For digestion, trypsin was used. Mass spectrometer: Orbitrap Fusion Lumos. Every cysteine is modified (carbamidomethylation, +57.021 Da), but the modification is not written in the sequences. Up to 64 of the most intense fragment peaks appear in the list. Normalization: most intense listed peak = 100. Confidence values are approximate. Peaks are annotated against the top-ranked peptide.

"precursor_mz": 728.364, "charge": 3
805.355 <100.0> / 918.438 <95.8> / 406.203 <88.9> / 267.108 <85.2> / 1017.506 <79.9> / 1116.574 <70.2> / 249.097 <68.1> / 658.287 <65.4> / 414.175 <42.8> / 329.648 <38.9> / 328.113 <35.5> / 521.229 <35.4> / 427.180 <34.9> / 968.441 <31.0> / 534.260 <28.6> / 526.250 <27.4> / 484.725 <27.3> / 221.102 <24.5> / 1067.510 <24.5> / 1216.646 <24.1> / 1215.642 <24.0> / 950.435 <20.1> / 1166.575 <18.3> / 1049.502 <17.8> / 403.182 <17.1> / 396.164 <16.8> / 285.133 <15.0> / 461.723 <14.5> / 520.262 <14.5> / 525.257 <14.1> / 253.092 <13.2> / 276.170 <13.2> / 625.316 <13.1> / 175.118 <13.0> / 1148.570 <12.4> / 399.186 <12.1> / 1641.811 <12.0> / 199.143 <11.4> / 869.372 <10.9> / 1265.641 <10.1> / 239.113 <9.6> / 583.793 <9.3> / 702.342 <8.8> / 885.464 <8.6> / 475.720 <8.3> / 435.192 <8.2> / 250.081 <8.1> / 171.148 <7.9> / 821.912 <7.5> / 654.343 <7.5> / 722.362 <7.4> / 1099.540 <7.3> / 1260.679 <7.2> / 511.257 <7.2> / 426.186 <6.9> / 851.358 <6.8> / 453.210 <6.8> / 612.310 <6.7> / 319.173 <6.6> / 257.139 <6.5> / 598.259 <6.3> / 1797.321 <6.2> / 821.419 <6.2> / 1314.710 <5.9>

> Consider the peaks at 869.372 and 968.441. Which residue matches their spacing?
Measured gap 99.069 versus residue mass 99.068: a match to valine (V).

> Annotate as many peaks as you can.
175.118 = y1 +R, 319.173 = y3 +GS, 406.203 = y4 +S, 521.229 = y5 +D, 658.287 = y6 +H, 329.648 = y6^2+, 805.355 = y7 +F, 403.182 = y7^2+, 918.438 = y8 +L, 1017.506 = y9 +V, 1116.574 = y10 +V, 1215.642 = y11 +V, 1314.710 = y12 +V, 1641.811 = y15 +PDD, 821.419 = y15^2+, 885.464 = y16^2+ +K, 267.108 = b2 +EH, 414.175 = b3 +F, 869.372 = b7, 435.192 = b7^2+, 968.441 = b8 +V, 484.725 = b8^2+, 1067.510 = b9 +V, 534.260 = b9^2+, 1166.575 = b10 +V, 583.793 = b10^2+, 1265.641 = b11 +V, 1099.540 = y10-NH3, 249.097 = b2-H2O, 396.164 = b3-H2O, 851.358 = b7-H2O, 426.186 = b7-H2O^2+, 950.435 = b8-H2O, 475.720 = b8-H2O^2+, 1049.502 = b9-H2O, 525.257 = b9-H2O^2+, 1148.570 = b10-H2O, 239.113 = a2, 722.362 = precursor-H2O^3+, 171.148 = internal VV-CO, 199.143 = internal VV, 253.092 = internal HD, 257.139 = internal HF-CO, 276.170 = internal FK, 285.133 = internal HF, 328.113 = internal PDD, 427.180 = internal PDDV, 526.250 = internal PDDVV, 625.316 = internal PDDVVV, 1216.646 = y11 isotope

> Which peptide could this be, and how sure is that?
EHFKPDDVVVVLFHDSGSR
Estimated probability: 99%